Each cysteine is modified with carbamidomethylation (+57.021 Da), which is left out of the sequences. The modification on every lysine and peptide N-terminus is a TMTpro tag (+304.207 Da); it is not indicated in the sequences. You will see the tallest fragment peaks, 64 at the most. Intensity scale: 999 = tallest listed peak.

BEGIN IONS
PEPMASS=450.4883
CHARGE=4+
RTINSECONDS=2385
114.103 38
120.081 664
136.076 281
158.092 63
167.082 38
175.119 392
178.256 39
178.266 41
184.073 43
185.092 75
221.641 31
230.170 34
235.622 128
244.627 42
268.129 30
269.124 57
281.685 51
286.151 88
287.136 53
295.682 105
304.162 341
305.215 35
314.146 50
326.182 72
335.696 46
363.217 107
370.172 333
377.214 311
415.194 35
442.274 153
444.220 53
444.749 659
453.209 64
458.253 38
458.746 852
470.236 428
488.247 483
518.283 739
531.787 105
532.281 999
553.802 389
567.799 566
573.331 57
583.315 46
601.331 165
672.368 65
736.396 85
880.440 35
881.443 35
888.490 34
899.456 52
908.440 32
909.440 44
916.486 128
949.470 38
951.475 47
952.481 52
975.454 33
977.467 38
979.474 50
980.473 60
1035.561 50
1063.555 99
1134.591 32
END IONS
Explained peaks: 532.281 b5^2, 458.746 b4^2, 120.081 imm F, 567.799 b6^2, 488.247 y4-CH4SO, 175.119 y1, 304.162 y2, 377.214 b3^2, 136.076 imm Y, 601.331 y5-CH4SO, 916.486 b4, 295.682 b2^2, 1063.555 b5, 286.151 y2-H2O, 736.396 b3-NH3, 672.368 y6-CH4SO, 158.092 y1-NH3, 573.331 b2-NH3, 287.136 y2-NH3, 899.456 b4-NH3, 1035.561 a5, 305.215 cleaved tag, 888.490 a4, 1134.591 b6
Ranking:
- REYYFAITM[Oxidation]ER (fairly high, 90%)
PTMs: oxidation on M9
Species: Mus musculus
Residues the ladder does not order: R1-E2, I7-M9

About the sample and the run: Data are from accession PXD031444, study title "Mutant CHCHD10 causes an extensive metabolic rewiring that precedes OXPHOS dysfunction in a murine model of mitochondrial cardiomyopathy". The material is from Mus musculus. Conditions of this sample: material: heart. Digestion enzyme: trypsin. The measurements used Orbitrap Fusion Lumos as the mass spectrometer and HCD for fragmentation.